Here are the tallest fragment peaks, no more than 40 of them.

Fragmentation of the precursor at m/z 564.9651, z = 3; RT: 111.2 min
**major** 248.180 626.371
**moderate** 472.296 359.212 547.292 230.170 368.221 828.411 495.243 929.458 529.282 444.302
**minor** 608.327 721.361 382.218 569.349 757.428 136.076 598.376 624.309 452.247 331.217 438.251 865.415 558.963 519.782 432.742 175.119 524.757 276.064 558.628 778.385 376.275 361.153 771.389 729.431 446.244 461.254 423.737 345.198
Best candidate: (tmt)-ESTPLASGPSSFQR [secure]
Mods: a TMT 6/10/11-plex tag on the N-terminus
Elemental formula: C70[13C]4H118N19[15N]O25
Calculated monoisotopic mass: 1691.8682 Da
Source protein: Smoothelin (SMTN, P53814)
Protein's organism: Homo sapiens
Order taken from the database: P4-L5, S10-Q13
Fragment annotation:
175.12 y1
230.17 cleaved tag
331.22 a1
359.21 b1
446.24 b2
529.28 b3-H2O
547.29 b3
558.96 parent-H2O+++
624.31 y5
721.36 y6
729.43 a5
757.43 b5
778.39 y7
865.42 y8

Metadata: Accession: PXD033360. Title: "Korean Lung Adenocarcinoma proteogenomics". The biological material was derived from Homo sapiens. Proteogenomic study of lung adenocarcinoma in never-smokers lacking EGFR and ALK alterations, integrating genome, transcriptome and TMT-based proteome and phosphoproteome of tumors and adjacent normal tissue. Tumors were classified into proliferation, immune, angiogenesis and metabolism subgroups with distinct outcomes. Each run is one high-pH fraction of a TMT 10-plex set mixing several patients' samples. Experimental condition: material: lung tissue; clinical group: never-smoker lung adenocarcinoma without EGFR or ALK alteration; extract: tryptic peptides, high-pH reversed-phase fraction, global proteome; fraction: 5. Protease used: trypsin. Peptides were fragmented with HCD and the spectra were recorded on Q Exactive.